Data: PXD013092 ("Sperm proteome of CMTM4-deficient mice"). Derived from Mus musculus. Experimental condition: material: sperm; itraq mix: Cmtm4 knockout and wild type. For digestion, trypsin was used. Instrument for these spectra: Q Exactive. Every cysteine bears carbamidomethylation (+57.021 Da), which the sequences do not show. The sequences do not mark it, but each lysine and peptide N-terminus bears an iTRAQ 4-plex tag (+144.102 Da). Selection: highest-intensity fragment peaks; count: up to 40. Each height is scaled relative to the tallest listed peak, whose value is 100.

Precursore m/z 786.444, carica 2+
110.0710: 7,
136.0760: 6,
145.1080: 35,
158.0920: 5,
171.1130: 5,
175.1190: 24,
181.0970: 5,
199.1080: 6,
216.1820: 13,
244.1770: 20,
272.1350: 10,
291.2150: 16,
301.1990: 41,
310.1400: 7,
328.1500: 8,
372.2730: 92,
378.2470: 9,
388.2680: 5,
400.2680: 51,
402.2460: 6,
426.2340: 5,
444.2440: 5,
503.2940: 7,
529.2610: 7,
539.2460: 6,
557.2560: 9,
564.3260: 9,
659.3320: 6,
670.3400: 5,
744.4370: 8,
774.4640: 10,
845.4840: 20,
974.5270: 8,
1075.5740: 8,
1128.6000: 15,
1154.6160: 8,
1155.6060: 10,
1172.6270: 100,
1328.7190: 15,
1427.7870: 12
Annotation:
145.1080: intact tag
158.0920: y(1)-NH3
171.1130: internal-PT-CO
175.1190: y(1)
181.0970: internal-PT-H2O
199.1080: internal-PT
216.1820: a(1)
244.1770: b(1)
272.1350: y(2)-NH3
301.1990: b(2)
310.1400: internal-PTE-H2O
328.1500: internal-PTE
372.2730: a(3)
400.2680: b(3)
402.2460: y(3)
503.2940: y(4)
557.2560: internal-PTETGA
744.4370: y(7)
845.4840: y(8)
974.5270: y(9)
1075.5740: y(10)
1154.6160: y(11)-H2O
1155.6060: y(11)-NH3
1172.6270: y(11)
1328.7190: y(13)
Peptide call: VGVPTETGALTLNR (very strong, 99%)
Intensity explained: 81%
Bond coverage: 10 of 13
From protein: 3-ketoacyl-CoA thiolase, mitochondrial (Acaa2, Q8BWT1)
Organism: Mus musculus
Stretches of unproven order: G8-L10, L12-N13